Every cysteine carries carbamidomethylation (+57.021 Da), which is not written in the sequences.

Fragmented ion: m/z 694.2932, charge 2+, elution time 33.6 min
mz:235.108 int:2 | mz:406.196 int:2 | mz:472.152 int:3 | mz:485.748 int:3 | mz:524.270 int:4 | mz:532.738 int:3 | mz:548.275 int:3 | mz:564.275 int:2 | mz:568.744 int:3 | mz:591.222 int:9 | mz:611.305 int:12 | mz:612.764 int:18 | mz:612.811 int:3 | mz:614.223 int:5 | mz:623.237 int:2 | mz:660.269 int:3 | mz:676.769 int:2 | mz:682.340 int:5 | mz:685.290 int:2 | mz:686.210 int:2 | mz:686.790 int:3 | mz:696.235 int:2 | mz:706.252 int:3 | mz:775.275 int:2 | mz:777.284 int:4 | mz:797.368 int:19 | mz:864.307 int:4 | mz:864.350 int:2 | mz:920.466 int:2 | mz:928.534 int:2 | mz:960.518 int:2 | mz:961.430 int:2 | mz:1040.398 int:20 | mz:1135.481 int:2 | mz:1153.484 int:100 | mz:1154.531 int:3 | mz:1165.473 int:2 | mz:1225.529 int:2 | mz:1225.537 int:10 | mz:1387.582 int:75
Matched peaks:
b2	235.11
y4	524.27
b4	591.22
y5	611.31
y10++	612.76
y6	682.34
precursor-H2O++	685.29
b5	706.25
b6	777.28
y7	797.37
y8	1040.40
y9-H2O	1135.48
y9	1153.48
precursor	1387.58
Possible sequences:
1. YALY[Phospho]DASFETK (99%)
Mods: phosphorylation on Y4
Formula: C61H87N12O23P
Monoisotopic mass: 1386.5745 Da
Bond coverage: 7 of 10
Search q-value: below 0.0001
Taxon: Homo sapiens
Neutral mass: 1386.572 Da

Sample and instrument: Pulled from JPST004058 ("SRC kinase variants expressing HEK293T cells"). The biological material was derived from Homo sapiens. Conditions of this sample: strain: HEK293T; material: cell lysate; extract: TiO2 phosphopeptide enrichment. Protease used: trypsin.